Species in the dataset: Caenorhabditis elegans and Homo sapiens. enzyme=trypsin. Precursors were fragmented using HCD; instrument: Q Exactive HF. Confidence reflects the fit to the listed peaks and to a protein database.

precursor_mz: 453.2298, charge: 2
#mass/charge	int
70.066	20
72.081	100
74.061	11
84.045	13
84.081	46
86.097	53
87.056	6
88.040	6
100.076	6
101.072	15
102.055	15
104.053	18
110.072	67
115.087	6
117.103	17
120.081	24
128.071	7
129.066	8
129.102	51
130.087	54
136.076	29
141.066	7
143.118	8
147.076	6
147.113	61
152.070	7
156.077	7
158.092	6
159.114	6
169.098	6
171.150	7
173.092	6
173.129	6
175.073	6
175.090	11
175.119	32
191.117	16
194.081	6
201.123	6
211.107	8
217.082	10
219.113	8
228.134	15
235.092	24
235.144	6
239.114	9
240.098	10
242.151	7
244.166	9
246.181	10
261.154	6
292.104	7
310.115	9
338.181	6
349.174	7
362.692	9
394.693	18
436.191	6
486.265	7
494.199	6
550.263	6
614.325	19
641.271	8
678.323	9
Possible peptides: {"VQQLM(+15.99)DR": "good"}
Formula: C36H64N12O13S | Explained intensity: 33% | Bonds covered: 3 of 6 | From protein: Charged multivesicular body protein 1b (did-2, Q9TXI3) | Protein positions: 117-123 | Measured neutral mass: 904.445 Da | Order taken from the database: V1-Q2, L4-D6
Ion assignments:
175.119  y1
550.263  y4
678.323  y5
228.134  b2
158.092  y1-NH3
486.265  y4-CH4SO
614.325  y5-CH4SO
394.693  y6-H2O^2+
211.107  b2-NH3
338.181  b3-H2O
72.081  V immonium
84.045  Q-NH3 immonium
86.097  L/I immonium
88.040  D immonium
101.072  Q immonium
104.053  M immonium